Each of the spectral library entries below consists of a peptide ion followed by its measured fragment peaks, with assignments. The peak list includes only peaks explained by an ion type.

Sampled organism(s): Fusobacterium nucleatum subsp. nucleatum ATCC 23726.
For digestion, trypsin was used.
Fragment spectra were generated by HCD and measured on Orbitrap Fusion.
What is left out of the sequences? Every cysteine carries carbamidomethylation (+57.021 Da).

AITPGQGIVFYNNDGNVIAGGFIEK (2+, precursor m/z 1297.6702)
157.134;249 a2
185.129;228 b2
186.087;146 internal AGG
258.145;300 y2-H2O
270.183;119 internal GIV
276.156;240 y2
283.141;819 internal PGQ
286.177;149 b3
299.172;159 internal QGI
333.156;217 internal AGGF
340.162;502 internal PGQG
341.219;478 internal VIAG
375.203;122 internal GGFI
384.189;161 internal TPGQ
389.240;211 y3
453.247;653 internal PGQGI
536.311;105 y4
552.315;389 internal PGQGIV
593.330;180 y5
650.352;589 y6
721.390;1000 y7
834.473;535 y8
1104.607;298 y11
1219.629;150 y12
1333.666;167 y13
1447.720;238 y14
1610.775;173 y15
1757.846;175 y16
1856.924;110 y17
How sure: 99%

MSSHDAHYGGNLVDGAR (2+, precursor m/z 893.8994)
158.092;48 y1-NH3
175.119;241 y1
197.104;36 internal SH-CO
209.103;26 internal AH
225.098;46 internal SH
253.094;110 internal HD
286.151;32 y3-NH3
303.178;1000 y3
322.116;44 internal SHD-H2O
324.131;63 internal HDA
340.126;108 internal SHD
400.194;46 y4-H2O
401.179;87 y4-NH3
411.164;26 internal SHDA
415.177;109 a4
418.205;509 y4
425.160;29 b4-H2O
427.158;54 internal SSHD
443.172;75 b4
461.190;23 internal HDAH
517.275;74 y5
540.188;61 b5-H2O
558.199;264 b5
579.227;33 b11(2+)
601.241;78 a6
611.225;46 b6-H2O
629.236;223 b6
630.357;30 y6
738.301;171 a7
741.354;60 y14(2+)
744.404;22 y7
748.285;45 b7-H2O
766.296;183 b7
784.865;46 y15(2+)
801.424;73 y8
828.380;52 y16(2+)
858.445;404 y9
884.897;35 precursor-H2O(2+)
901.364;68 a8
929.361;86 b8
986.381;24 b9
1021.508;446 y10
1157.441;41 b11
1158.568;291 y11
1229.605;226 y12
1270.530;63 b12
1327.614;23 y13-NH3
1344.632;157 y13
1369.594;50 b13
1484.625;58 b14
How sure: 99%

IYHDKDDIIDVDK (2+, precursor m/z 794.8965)
136.076;356 imm Y
147.113;726 y1
201.124;86 internal DI-CO
229.118;81 internal DI
244.129;177 y2-H2O
249.160;307 a2
253.093;607 internal HD
262.140;1000 y2
273.135;82 internal YH-CO
301.130;284 internal YH
342.203;78 internal DII
344.146;103 internal DDI
361.209;446 y3
381.188;132 internal HDK
386.215;296 a3
396.204;134 b3-H2O
414.214;457 b3
416.157;153 internal YHD
457.228;78 internal DDII
474.184;111 internal DKDD
476.236;496 y4
529.241;203 b4
589.320;231 y5
614.798;87 b10(2+)
656.824;581 y11(2+)
664.327;110 b11(2+)
702.408;172 y6
738.356;202 y12(2+)
799.420;83 y7-H2O
817.431;146 y7
887.392;392 b7
914.446;137 y8-H2O
932.459;226 y8
972.480;115 a8
1000.475;279 b8
1060.555;352 y9
1113.560;129 b9
1175.580;459 y10
1228.589;166 b10
1312.639;156 y11
How sure: 99%